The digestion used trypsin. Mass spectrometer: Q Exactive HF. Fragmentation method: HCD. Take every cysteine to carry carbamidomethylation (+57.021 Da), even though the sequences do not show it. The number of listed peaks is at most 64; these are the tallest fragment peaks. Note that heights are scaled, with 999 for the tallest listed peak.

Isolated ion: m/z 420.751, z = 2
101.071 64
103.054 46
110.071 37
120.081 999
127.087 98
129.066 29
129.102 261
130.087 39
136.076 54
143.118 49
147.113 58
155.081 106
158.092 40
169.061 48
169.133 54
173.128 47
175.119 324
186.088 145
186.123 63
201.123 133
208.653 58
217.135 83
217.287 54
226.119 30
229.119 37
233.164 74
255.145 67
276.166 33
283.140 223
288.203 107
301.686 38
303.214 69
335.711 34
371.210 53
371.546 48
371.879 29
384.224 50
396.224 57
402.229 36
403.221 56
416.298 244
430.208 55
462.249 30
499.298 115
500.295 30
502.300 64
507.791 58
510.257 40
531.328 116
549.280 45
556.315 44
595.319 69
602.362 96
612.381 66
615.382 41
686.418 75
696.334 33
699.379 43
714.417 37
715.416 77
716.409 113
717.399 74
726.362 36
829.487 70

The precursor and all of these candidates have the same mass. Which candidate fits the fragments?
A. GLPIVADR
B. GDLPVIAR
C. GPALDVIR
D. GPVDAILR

The answer is GPALDVIR, option C. Ion types: b and y; matched: 1 for A, 1 for B, 7 for C and 4 for D.

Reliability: secure
Interpreted peaks: 175.119: y1+ | 288.203: y2+ | 155.081: b2+ | 127.087: a2+ | 686.418: y6+ | 502.300: y4+ | 615.382: y5+ | 158.092: y1-NH3+ | 226.119: b3+
Probably mixed in: FPGQLNADLRK (3+), giving 147.113: y1+ | 303.214: y2+ | 416.298: y3+ | 430.208: b4+ | 531.328: y4+ | 602.362: y5+ | 716.409: y6+ | 829.487: y7+